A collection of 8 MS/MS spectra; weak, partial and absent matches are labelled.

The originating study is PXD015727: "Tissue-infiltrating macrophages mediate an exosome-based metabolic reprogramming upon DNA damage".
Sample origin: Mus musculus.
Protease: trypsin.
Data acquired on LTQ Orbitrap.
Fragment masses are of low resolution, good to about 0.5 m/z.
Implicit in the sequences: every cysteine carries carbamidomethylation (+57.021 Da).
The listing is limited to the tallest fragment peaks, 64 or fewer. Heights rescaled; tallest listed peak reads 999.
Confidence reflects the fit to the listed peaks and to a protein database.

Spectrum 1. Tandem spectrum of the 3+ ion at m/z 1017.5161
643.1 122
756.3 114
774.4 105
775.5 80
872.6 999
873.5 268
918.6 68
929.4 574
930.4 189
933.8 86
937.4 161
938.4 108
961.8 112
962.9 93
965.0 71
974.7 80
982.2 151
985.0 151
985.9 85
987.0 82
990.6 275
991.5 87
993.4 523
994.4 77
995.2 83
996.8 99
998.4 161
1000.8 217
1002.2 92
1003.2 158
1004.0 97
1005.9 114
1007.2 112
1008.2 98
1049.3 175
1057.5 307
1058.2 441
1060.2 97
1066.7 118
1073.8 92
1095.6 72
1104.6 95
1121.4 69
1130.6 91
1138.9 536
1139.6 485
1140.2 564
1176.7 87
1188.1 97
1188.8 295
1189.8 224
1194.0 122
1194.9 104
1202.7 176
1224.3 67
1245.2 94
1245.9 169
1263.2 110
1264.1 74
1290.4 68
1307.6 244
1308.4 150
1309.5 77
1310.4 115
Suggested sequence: LTAFELVYEQIPATLITDSMAAAAM[+15.9949]AHR [low]; LTAFELVYEQIPATLITDSM[+15.9949]AAAAMAHR [low]
Same sequence; the site is what is uncertain.
Peak identities (first sequence): 872.6 y(17)^2, 929.4 y(18)^2, 993.4 y(19)^2, 1057.5 y(20)^2, 1138.9 y(21)^2, 1188.8 y(22)^2, 1245.2 y(23)^2, 774.4 b(7), 937.4 b(8), 1066.7 b(9), 1307.6 b(11), 1176.7 b(10)-18, 938.4 b(8)+i

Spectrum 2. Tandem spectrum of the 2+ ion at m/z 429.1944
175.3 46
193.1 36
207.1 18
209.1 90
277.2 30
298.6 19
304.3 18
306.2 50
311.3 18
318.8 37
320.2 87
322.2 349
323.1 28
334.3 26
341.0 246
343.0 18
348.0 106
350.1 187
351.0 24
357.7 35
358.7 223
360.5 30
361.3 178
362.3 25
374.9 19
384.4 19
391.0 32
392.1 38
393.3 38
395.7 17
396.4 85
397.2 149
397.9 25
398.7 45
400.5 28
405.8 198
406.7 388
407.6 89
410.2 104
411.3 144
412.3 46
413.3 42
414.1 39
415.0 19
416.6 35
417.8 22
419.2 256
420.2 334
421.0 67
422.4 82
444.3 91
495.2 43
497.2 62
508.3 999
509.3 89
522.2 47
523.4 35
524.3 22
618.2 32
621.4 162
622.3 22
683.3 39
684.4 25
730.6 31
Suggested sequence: not identified

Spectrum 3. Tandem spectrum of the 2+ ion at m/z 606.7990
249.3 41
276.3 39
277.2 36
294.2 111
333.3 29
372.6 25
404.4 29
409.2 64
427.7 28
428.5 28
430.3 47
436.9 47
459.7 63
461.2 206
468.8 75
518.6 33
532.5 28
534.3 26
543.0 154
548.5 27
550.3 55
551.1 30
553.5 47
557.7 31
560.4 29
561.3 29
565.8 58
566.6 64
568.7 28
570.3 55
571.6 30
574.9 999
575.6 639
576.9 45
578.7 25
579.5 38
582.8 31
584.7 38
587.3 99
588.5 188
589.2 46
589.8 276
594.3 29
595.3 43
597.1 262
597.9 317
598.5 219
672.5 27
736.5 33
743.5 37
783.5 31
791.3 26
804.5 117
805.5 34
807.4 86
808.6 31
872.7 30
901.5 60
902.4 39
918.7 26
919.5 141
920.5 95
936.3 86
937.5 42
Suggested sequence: unassigned

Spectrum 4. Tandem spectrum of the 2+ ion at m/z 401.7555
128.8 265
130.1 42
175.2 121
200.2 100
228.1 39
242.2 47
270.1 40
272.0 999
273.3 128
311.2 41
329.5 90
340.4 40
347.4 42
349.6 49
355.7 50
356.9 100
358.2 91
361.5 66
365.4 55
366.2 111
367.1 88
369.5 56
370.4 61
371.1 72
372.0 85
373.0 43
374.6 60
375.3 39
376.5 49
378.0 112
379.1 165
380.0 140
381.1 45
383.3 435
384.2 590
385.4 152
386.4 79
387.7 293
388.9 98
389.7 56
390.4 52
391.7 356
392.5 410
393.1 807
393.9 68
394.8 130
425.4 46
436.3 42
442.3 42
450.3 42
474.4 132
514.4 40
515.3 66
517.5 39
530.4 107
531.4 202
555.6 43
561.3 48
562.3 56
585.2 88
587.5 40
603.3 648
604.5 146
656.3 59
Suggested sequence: AKEILTK [fairly high]
Formula: C36H67N9O11
Peak identities: 361.5 y(3), 474.4 y(4), 603.3 y(5), 200.2 b(2), 442.3 b(4), 311.2 b(3)-18, 425.4 b(4)-17, 393.1 p-18^2, 604.5 y(5)+i

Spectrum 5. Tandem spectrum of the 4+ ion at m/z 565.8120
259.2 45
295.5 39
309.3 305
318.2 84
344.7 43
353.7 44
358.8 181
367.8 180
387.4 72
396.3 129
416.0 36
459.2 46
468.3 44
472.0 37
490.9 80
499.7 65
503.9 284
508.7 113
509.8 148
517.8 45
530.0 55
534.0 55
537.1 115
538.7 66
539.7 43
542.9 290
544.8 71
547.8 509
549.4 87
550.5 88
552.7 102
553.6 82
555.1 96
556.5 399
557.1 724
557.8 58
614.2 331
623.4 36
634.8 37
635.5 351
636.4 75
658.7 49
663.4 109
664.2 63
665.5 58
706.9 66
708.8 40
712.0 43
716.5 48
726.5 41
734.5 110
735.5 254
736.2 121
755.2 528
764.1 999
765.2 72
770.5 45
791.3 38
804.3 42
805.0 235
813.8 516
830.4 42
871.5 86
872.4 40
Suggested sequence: RTM[+15.9949]TEVGGSVEDLILKGPITK [fairly high]
Formula: C97H170N26O33S
Peak identities: 549.4 y(10)^2, 614.2 y(11)^2, 663.4 y(12)^2, 706.9 y(13)^2, 735.5 y(14)^2, 490.9 y(14)^3, 764.1 y(15)^2, 509.8 y(15)^3, 813.8 y(16)^2, 542.9 y(16)^3, 635.5 b(5), 318.2 b(5)^2, 734.5 b(6), 367.8 b(6)^2, 791.3 b(7), 396.3 b(7)^2, 517.8 b(10)^2, 830.4 b(8)-18, 636.4 b(5)+i

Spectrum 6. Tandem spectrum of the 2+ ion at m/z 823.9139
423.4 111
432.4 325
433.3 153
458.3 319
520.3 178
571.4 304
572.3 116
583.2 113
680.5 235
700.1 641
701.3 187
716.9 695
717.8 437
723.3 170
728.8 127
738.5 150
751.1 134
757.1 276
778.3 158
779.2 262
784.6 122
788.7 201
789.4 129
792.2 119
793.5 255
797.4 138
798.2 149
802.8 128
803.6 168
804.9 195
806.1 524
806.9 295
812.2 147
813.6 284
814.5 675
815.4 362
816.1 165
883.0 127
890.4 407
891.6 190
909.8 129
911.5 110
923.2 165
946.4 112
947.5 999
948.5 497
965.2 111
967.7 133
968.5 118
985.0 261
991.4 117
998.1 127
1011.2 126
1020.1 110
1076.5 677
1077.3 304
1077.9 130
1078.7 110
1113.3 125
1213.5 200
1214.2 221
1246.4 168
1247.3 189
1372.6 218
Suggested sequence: no reliable match

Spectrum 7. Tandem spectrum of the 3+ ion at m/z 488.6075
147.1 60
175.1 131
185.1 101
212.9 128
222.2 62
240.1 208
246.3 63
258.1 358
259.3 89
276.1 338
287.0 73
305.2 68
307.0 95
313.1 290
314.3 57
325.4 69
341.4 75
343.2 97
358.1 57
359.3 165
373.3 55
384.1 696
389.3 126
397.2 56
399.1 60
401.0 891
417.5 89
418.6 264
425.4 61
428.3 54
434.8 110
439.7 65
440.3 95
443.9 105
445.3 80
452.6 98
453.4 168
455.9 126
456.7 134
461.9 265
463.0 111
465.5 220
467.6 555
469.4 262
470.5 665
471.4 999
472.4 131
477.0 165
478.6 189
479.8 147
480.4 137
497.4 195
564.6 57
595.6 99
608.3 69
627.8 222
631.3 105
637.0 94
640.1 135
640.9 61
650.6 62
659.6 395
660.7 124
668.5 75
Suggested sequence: no confident match

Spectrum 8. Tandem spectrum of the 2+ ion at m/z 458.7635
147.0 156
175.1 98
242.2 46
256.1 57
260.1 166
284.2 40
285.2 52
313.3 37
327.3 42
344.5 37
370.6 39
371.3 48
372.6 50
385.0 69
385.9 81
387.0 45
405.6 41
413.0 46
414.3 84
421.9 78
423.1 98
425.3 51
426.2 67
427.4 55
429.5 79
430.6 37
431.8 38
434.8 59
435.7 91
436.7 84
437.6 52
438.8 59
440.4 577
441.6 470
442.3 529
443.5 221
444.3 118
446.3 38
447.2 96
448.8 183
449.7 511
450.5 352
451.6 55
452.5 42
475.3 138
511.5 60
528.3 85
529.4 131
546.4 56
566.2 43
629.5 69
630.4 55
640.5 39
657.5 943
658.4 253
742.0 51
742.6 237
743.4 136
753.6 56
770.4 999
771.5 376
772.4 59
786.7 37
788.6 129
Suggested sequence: no confident match